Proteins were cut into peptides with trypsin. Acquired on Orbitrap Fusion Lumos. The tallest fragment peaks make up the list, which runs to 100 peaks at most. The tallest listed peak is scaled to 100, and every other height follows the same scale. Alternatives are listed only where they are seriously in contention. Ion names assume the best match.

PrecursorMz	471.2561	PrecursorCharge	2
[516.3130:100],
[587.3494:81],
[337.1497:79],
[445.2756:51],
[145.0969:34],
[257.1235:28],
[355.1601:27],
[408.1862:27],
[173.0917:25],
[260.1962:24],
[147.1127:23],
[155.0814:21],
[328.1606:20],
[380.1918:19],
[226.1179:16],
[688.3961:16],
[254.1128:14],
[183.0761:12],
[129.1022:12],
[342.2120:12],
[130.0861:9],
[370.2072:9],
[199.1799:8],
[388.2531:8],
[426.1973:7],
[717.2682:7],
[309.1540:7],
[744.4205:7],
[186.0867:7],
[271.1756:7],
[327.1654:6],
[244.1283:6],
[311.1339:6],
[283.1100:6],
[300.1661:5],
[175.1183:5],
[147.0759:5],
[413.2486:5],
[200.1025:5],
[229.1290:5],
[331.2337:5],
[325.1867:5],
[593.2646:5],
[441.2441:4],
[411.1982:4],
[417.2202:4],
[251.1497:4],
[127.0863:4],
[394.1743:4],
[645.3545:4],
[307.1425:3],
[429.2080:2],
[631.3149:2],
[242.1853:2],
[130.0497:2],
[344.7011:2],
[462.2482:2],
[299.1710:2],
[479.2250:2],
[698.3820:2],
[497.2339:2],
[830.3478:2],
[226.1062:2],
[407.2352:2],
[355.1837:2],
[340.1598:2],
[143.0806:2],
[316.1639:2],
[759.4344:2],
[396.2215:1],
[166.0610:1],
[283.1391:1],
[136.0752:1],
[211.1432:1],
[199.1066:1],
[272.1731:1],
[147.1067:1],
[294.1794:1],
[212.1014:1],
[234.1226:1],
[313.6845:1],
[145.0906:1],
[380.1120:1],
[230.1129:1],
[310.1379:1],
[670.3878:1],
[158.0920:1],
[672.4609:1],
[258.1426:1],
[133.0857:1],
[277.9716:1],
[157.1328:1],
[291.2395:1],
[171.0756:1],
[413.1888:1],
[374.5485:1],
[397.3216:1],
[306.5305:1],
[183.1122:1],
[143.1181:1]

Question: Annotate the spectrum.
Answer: 147.1127 -> y1 +K; 260.1962 -> y2 +I; 331.2337 -> y3 +A; 388.2531 -> y4 +G; 445.2756 -> y5 +G; 516.3130 -> y6 +A; 587.3494 -> y7 +A; 294.1794 -> y7^2; 688.3961 -> y8 +T; 344.7011 -> y8^2; 759.4344 -> y9 +A; 183.0761 -> b2 +[Gln->pyro-Glu]-QA; 254.1128 -> b3 +A; 355.1601 -> b4 +T; 426.1973 -> b5 +A; 497.2339 -> b6 +A; 129.1022 -> y1-H2O; 130.0861 -> y1-NH3; 242.1853 -> y2-H2O; 670.3878 -> y8-H2O; 337.1497 -> b4-H2O; 408.1862 -> b5-H2O; 479.2250 -> b6-H2O; 593.2646 -> b8-H2O; 155.0814 -> a2; 226.1179 -> a3; 327.1654 -> a4; 462.2482 -> parent-H2O^2; 143.0806 -> AA internal; 145.0969 -> AT-CO internal; 173.0917 -> AT internal; 186.0867 -> AGG internal; 200.1025 -> AAG internal; 244.1283 -> AAT internal; 257.1235 -> AAGG internal; 299.1710 -> GGAI internal

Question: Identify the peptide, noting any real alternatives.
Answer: [Gln->pyro-Glu]-QAATAAGGAIK, 0.99

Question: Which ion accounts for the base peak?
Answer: The annotation at m/z 516.3130 is y6, which stands for the last 6 residues (AGGAIK), charge 1+.

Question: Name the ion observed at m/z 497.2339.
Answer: It is b6 at m/z 497.2339: the first 6 residues (QAATAA), charge 1+.

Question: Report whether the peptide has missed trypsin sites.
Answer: No missed cleavages.